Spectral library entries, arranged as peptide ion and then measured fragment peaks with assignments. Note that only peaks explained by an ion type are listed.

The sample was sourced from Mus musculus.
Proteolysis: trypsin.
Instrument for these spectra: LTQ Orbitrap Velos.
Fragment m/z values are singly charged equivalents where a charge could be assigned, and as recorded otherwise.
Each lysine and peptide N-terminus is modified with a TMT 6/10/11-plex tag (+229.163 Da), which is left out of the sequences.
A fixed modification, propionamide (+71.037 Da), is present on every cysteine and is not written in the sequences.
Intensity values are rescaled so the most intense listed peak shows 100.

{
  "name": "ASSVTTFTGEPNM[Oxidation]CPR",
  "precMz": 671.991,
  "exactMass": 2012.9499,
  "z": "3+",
  "peakList": [[102.055, 3, "imm. E"], [120.081, 76, "imm. F"], [159.076, 7, "internal TG"], [187.072, 4, "internal GE"], [221.127, 7, "internal TF-CO"], [249.123, 5, "internal TF"], [272.171, 8, "y2"], [446.217, 8, "y3"], [475.273, 18, "b3"], [546.349, 4, "a4"], [574.340, 30, "b4"], [593.248, 3, "y4"], [657.382, 13, "b5-H2O"], [675.389, 29, "b5"], [707.302, 11, "y5"], [740.349, 58, "y6-CH4SO"], [748.438, 4, "a6"], [758.426, 51, "b6-H2O"], [776.437, 53, "b6"], [804.350, 100, "y6"], [923.506, 6, "b7"], [926.419, 26, "y8-CH4SO"], [933.384, 5, "y7"], [990.414, 25, "y8"], [1024.546, 7, "b8"], [1027.460, 16, "y9-CH4SO"], [1091.464, 19, "y9"], [1210.623, 15, "b10"]]
}
Probability: 99%

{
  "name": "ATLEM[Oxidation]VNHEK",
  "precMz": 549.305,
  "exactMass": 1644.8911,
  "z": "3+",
  "peakList": [[102.055, 6, "imm. E"], [110.072, 50, "imm. H"], [230.171, 20, "whole tag"], [301.208, 4, "b1"], [376.277, 55, "y1"], [402.254, 9, "b2"], [428.252, 7, "y5²⁺"], [487.305, 6, "y2-H2O"], [505.319, 75, "y2"], [515.344, 23, "b3"], [571.294, 8, "b8²⁺"], [616.390, 7, "a4"], [635.823, 6, "b9²⁺"], [642.378, 85, "y3"], [644.384, 61, "b4"], [727.425, 28, "b5-CH4SO"], [739.395, 7, "y4-NH3"], [756.424, 47, "y4"], [791.419, 33, "b5"], [838.464, 5, "y5-NH3"], [890.490, 8, "b6"], [1004.532, 14, "b7"], [1077.589, 5, "b8-CH4SO"], [1206.635, 6, "b9-CH4SO"], [1645.901, 100, "parent"]]
}
Probability: 99%